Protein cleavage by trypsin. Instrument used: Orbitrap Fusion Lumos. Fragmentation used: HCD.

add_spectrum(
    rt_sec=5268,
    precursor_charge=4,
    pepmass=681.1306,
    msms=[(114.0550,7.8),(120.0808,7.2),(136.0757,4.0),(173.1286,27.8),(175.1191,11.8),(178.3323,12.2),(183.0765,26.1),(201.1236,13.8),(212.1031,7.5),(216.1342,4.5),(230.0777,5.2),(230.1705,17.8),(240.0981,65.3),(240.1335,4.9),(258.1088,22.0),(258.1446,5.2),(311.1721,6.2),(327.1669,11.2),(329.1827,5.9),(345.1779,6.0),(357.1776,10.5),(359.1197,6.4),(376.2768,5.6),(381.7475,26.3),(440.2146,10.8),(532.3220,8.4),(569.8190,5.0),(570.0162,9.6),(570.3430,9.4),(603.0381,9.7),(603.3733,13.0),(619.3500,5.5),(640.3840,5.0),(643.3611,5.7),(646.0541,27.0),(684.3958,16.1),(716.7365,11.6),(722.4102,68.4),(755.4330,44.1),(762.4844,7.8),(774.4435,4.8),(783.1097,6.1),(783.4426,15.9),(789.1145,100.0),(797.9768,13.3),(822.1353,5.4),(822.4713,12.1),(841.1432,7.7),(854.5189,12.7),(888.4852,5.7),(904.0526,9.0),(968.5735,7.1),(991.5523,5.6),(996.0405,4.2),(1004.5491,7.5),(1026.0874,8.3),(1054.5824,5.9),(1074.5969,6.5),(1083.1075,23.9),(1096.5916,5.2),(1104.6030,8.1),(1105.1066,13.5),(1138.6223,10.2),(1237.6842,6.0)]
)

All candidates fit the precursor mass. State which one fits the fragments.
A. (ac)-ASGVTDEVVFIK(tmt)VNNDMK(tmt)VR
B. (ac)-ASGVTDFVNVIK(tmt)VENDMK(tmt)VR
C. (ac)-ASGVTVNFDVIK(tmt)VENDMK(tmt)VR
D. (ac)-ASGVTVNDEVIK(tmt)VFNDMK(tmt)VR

Answer: D
Match counts for b and y ions: 11 for A, 11 for B, 15 for C and 27 for D.

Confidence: 99%
Matched peaks: 114.0550 is b1, 120.0808 is F immonium, 173.1286 is internal-VT-CO, 175.1191 is y1, 183.0765 is b2-H2O, 201.1236 is internal-VT, 230.0777 is internal-ND, 230.1705 is whole tag, 240.0981 is b3-H2O, 240.1335 is internal-GVT-H2O, 258.1088 is b3, 258.1446 is internal-GVT, 329.1827 is a4, 345.1779 is internal-SGVT, 357.1776 is b4, 359.1197 is internal-NDE, 381.7475 is y4++, 440.2146 is b5-H2O, 532.3220 is y9+++, 569.8190 is y7++, 570.0162 is y10+++, 603.0381 is y11+++, 603.3733 is y11+++ isotope, 619.3500 is y8++, 646.0541 is y12+++, 684.3958 is y13+++, 722.4102 is y14+++, 755.4330 is y15+++, 762.4844 is y4, 783.4426 is b13-H2O++, 789.1145 is y16+++, 797.9768 is y9++, 822.1353 is y17+++, 822.4713 is y17+++ isotope, 841.1432 is y18+++, 854.5189 is y10++, 904.0526 is y11++, 968.5735 is y12++, 991.5523 is y6, 1026.0874 is y13++, 1074.5969 is y14-NH3++, 1083.1075 is y14++, 1138.6223 is y7, 1237.6842 is y8